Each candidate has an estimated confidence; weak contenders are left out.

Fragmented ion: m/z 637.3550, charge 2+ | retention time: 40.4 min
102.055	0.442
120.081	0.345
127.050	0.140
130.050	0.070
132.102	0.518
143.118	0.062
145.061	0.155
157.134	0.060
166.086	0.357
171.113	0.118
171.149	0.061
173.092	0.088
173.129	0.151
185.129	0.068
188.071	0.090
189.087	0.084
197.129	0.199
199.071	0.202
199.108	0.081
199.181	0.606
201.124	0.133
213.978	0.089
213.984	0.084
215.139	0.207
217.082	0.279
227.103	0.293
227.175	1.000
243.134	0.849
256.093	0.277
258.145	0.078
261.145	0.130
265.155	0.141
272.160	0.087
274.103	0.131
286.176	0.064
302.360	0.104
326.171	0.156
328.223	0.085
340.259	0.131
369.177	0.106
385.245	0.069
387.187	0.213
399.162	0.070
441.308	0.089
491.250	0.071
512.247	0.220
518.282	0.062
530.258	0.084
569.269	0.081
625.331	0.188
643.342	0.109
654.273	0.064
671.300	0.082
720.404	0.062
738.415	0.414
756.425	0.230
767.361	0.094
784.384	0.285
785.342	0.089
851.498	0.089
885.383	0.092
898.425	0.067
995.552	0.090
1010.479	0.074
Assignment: ILITGGGGSIGSEL
Reliability: fairly confident, 90%
Modifications: none
Calculated mass: 1272.6925 Da
Precursor error: +2.3 ppm
Share of listed intensity explained: 49%
Observed mass: 1272.695 Da
Peptide ends: one end was not made by the enzyme
Order taken from the database: G5-S9, I10-S12
Peak annotations: 102.055 = immonium E; 132.102 = y_1; 199.181 = a_2; 227.175 = b_2; 243.134 = y_2-18; 256.093 = internal GSE-18; 258.145 = internal GSI; 261.145 = y_2; 272.160 = internal ITG; 274.103 = internal GSE; 328.223 = internal LIT; 340.259 = b_3; 385.245 = internal LITG; 387.187 = y_4-18; 441.308 = b_4; 518.282 = y_5; 738.415 = b_9-18; 756.425 = b_9; 851.498 = b_10-18; 995.552 = b_12-18

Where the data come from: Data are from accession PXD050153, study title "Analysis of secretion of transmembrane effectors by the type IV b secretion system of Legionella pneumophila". The sample was taken from Legionella pneumophila. For digestion, trypsin was used. Precursors were fragmented using HCD; instrument: Q Exactive.